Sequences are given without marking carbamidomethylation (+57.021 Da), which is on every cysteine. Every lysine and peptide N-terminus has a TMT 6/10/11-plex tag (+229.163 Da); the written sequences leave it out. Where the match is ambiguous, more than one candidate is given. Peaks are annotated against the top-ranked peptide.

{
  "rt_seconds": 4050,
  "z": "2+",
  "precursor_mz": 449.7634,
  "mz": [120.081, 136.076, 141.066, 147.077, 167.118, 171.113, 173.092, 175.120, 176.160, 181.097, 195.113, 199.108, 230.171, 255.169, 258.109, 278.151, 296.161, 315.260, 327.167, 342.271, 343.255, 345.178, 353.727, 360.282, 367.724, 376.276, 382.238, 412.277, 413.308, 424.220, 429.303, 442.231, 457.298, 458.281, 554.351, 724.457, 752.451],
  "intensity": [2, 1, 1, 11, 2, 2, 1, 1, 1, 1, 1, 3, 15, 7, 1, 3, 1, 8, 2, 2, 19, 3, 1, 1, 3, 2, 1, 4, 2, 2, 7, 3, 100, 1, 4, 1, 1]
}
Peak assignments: y2 = 147.077, y4 = 345.178, y5 = 442.231, b1 = 343.255, b2 = 457.298, b3 = 554.351, b5 = 752.451, y4-H2O = 327.167, y5-H2O = 424.220, a1 = 315.260, a2 = 429.303, a5 = 724.457, internal PP-CO = 167.118, internal PT-CO = 171.113, internal PT-H2O = 181.097, internal PP = 195.113, internal PT = 199.108, internal PPT-H2O = 278.151, internal PPT = 296.161, cleaved tag = 230.171
Best candidate: INPPTGA
Conf.: 90%
Chemical formula: C37[13C]4H68N9[15N]O12; Monoisotopic mass: 897.5123 Da; Mass error: -0.0 ppm; Intensity explained: 85%; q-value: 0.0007; Measured neutral mass: 897.512 Da

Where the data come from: organism=Saccharomyces cerevisiae. The sample: strain: BY4743 (diploid); material: isolated nuclei. Proteins were subjected to digestion with trypsin. Tandem mass spectra were obtained on Q Exactive.